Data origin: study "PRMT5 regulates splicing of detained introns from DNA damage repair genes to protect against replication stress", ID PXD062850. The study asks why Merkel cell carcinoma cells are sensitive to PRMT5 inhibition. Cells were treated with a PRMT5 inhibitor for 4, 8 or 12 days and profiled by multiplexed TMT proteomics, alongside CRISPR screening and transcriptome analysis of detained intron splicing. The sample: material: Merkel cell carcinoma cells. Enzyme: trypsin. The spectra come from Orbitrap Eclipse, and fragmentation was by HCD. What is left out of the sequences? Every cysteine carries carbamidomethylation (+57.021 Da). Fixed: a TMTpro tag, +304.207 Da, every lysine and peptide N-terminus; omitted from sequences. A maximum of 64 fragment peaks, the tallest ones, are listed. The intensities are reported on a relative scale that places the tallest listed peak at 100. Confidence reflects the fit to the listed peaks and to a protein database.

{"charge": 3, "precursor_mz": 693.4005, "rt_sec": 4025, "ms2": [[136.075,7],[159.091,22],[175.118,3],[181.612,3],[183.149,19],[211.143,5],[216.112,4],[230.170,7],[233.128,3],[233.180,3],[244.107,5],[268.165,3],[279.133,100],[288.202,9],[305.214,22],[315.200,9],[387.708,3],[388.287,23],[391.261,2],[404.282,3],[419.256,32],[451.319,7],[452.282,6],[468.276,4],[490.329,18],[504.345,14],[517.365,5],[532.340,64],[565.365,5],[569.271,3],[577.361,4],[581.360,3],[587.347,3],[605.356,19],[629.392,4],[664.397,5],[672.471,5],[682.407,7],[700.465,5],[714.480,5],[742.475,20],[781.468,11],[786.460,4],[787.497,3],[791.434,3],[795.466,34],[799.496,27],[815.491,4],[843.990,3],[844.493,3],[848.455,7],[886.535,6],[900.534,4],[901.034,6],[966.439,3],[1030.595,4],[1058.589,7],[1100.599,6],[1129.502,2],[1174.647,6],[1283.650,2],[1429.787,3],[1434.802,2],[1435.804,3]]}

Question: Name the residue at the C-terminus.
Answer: Tyrosine (Y).

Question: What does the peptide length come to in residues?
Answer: A total of 13 residues.

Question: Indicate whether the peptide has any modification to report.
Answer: None to report.

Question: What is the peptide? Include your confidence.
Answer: {"NLPLGWDGKPIPY": 0.99}

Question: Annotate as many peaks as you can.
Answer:
ion	m/z
y2	279.13
b2	532.34
b9(2+)	795.47
b1	419.26
b5	799.50
imm. W	159.09
intact tag	305.21
b4	742.48
internal LP-28	183.15
internal DGK	605.36
internal GK	490.33
a2	504.35
imm. Y	136.08
b11(2+) iso1	901.03
b7	1100.60
a4	714.48
internal GW	244.11
internal LP	211.14
internal GKPI	700.47
b3	629.39
internal GW-28	216.11
b9-18(2+)	786.46
b11(2+)	900.53
internal WDGK	791.43
internal PLGWD	569.27
b10(2+) iso1	844.49
internal PLG	268.17
b10(2+)	843.99
a1	391.26

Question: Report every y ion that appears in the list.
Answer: y2.

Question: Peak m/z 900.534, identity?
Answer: The peak at m/z 900.534 is b11(2+): the first 11 residues (NLPLGWDGKPI), charge 2+.

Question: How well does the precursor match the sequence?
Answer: Calculated m/z: 693.4025; error: -2.9 ppm.